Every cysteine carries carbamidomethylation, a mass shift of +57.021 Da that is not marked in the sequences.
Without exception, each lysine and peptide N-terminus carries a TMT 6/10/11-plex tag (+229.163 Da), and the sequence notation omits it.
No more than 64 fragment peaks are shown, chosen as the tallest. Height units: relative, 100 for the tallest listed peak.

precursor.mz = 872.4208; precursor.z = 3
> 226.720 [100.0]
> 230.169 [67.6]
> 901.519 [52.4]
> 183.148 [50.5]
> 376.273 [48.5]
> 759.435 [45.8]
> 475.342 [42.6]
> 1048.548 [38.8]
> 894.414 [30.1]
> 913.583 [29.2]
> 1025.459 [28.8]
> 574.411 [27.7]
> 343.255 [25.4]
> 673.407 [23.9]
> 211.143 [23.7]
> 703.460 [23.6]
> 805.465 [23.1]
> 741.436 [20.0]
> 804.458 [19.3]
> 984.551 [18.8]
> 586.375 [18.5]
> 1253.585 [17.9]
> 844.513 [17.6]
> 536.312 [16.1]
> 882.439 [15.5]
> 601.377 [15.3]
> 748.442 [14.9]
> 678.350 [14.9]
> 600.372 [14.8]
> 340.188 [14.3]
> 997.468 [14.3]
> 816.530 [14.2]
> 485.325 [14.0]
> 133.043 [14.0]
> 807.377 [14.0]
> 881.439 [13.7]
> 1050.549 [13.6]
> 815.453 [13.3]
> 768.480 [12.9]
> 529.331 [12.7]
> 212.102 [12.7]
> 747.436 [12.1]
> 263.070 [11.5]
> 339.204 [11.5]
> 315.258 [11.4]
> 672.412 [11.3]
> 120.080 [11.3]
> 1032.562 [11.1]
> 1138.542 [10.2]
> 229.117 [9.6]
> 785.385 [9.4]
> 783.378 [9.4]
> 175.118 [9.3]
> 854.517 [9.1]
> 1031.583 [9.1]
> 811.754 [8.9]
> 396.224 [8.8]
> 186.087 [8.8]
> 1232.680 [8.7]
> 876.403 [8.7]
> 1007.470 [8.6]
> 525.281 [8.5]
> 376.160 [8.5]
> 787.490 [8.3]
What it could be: {"WFDESMLDCCEPLEVVK": "almost certain"}
Elemental formula: C110[13C]8H181N23[15N]2O35S3
Theoretical neutral mass: 2614.2523 Da
Mass error: -4.5 ppm
Matched intensity: 35%
Cleavages seen: 12 of 16
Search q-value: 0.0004
Residues whose order the peaks leave open: W1-D3, C9-E11
Labelled peaks:
120.080,immonium F
133.043,immonium C(cam)
230.169,intact tag
340.188,internal-EPL
376.273,y1
475.342,y2
574.411,y3
678.350,b3
703.460,y4
807.377,b4
816.530,y5
876.403,b5-H2O
894.414,b5
913.583,y6
997.468,a6
1007.470,b6-H2O
1025.459,b6
1138.542,b7
1253.585,b8
Likely interfering peptide: IWAFGPETTGPNMVVDMCK/3 at m/z 871.11, with b2 529.331, y2 536.312, b3 600.372, b4 747.436, b5 804.458, y5 881.439, b6 901.519

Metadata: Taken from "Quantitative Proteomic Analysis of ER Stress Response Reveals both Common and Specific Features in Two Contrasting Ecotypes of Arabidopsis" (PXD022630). Organism: Arabidopsis thaliana. Whole 9-day-old seedlings treated 12 h with 5 µg/mL tunicamycin or untreated; urea lysis, TCA precipitation, trypsin digestion, TMT labelling, high-pH reverse-phase fractionation, nanoLC-MS/MS on Q Exactive Plus. Sample conditions: material: whole seedlings. Protein digestion was performed with trypsin. The technique used to fragment the peptides was HCD.